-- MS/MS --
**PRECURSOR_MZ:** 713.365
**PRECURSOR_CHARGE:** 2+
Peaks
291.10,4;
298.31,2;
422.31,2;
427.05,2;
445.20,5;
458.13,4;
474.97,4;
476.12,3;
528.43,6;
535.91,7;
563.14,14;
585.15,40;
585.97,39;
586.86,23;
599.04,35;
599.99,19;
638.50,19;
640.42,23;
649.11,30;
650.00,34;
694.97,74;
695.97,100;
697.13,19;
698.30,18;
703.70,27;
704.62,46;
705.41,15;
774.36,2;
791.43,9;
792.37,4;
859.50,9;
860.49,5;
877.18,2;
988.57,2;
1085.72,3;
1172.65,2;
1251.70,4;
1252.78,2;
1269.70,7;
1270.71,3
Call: RPSPESHPVTYR
Assignment confidence: very likely
Modified residues: none
Elemental formula: C62H96N20O19
Matched intensity: 13%
Backbone bonds with an ion: 6 of 11
Source protein: Small ribosomal subunit protein mS35 (RSM24, Q03976)
Residues: 174-185
Residues the ladder does not order: S6-H7, P8-R12
Ions assigned: 422.31 = y3-NH3, 704.62 = parent-H2O(2+), 774.36 = b7-NH3, 791.43 = b7, 792.37 = b7 iso1, 859.50 = y7, 988.57 = y8, 1085.72 = y9, 1172.65 = y10, 1269.70 = y11, 1270.71 = y11 iso1

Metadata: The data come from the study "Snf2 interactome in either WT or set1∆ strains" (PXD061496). Species of origin: Saccharomyces cerevisiae. Recorded for this sample: material: Snf2-GFP affinity purification; extract: GFP nanobody pull-down, in-gel trypsin digest. Proteins were digested with trypsin. The measurements were made on Orbitrap Fusion. The fragment scans are low resolution (about ±0.5 m/z).